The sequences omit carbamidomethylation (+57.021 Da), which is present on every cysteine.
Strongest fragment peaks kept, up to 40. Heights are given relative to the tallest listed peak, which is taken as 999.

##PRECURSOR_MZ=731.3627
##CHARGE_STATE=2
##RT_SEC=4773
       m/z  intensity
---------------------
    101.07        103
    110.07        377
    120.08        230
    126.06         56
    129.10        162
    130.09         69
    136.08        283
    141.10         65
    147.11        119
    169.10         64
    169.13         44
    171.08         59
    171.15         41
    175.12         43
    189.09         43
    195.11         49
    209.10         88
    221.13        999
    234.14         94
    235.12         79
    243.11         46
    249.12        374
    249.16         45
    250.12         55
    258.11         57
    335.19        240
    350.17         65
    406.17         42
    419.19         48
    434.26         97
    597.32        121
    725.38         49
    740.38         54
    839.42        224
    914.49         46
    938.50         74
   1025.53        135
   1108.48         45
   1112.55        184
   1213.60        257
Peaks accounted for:
imm. Q: 101.07
imm. F: 120.08
y1-H2O+: 129.10
y1-NH3+: 130.09
imm. Y: 136.08
y1+: 147.11
int(TS-H2O): 171.08
int(TS): 189.09
a2+: 221.13
y2+: 234.14
int(NQ): 243.11
b2+: 249.12
y3+: 335.19
b3+: 350.17
int(NQY): 406.17
b4-H2O+: 419.19
y4+: 434.26
y5+: 597.32
y6+: 725.38
y7+: 839.42
y8+: 938.50
y9+: 1025.53
y10+: 1112.55
y11+: 1213.60
Shortlist:
  TFTSSVNQYVTSK, firm, 99%
Modified residues: none | Elemental formula: C64H100N16O23 | Theoretical neutral mass: 1460.7147 Da | Error: -2.7 ppm | Matched intensity: 77% | Bonds covered: 11 of 12

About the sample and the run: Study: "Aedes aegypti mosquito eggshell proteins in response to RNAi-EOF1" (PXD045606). The sample was obtained from Aedes aegypti aegypti. Aedes aegypti females were injected with dsRNA against eggshell organizing factor 1 (EOF1) or a firefly luciferase control, then blood fed. Eggshells from mature follicles were isolated and their proteins compared by proteomics to find proteins changed by EOF1 knockdown. Conditions of this sample: material: eggshell from mature ovarian follicles; extract: 6 M guanidine hydrochloride extraction, gel band; time: 4 days after blood meal. Peptides were produced with trypsin as the protease. Spectrometer: Q Exactive Plus.